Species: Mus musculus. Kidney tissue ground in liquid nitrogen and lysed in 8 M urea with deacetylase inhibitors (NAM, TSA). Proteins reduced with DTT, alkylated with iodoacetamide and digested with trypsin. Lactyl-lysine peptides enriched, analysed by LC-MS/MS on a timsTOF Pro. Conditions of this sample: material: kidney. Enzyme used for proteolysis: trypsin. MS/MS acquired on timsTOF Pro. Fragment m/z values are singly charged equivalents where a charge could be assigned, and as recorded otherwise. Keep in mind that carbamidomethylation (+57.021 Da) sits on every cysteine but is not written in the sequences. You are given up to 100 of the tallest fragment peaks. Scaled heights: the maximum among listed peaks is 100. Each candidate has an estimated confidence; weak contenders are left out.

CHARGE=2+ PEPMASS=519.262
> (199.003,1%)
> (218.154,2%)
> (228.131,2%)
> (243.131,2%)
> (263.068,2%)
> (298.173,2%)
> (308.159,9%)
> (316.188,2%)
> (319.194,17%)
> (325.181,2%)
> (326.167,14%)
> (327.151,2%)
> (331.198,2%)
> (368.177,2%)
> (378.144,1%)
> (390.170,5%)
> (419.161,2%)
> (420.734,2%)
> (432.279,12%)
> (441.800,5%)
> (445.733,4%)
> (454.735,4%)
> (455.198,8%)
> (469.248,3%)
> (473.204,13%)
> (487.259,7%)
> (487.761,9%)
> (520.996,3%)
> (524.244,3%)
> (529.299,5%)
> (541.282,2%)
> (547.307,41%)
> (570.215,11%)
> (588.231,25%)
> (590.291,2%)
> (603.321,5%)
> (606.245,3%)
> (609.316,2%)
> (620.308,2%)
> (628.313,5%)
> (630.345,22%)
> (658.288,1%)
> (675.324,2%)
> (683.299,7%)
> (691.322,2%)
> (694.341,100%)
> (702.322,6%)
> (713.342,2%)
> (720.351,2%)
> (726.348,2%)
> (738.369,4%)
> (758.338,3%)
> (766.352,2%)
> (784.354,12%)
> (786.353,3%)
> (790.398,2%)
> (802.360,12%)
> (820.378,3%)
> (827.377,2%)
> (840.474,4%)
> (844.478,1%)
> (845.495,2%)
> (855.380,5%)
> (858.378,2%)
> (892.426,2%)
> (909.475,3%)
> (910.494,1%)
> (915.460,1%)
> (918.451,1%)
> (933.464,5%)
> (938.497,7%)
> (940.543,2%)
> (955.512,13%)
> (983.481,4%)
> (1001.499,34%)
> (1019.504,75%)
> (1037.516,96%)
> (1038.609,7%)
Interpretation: EK[hydroxyisobutyryl]M[Oxidation]DLTAK [90%]
Modified residues: hydroxyisobutyrylation on K2 and oxidation on M3
Elemental formula: C43H76N10O17S
Monoisotopic mass: 1036.5111 Da
Matched intensity: 55%
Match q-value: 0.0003
Organism: Mus musculus
Precursor neutral mass: 1036.509 Da
Order not fixed by the main ion series: A7-K8
Peaks accounted for:
- y2, 218.154
- y3, 319.194
- y4, 432.279
- y5, 547.307
- y6, 694.341
- y7²⁺, 454.735
- b4, 606.245
- b6, 820.378
- y5-H2O, 529.299
- y6-CH4SO, 630.345
- y7-CH4SO, 844.478
- y7-H2O²⁺, 445.733
- b2-H2O, 326.167
- b2-NH3, 327.151
- b3-H2O, 473.204
- b4-H2O, 588.231
- b6-H2O, 802.360
- a2, 316.188
- parent-CH4SO²⁺, 487.259
- parent, 1037.516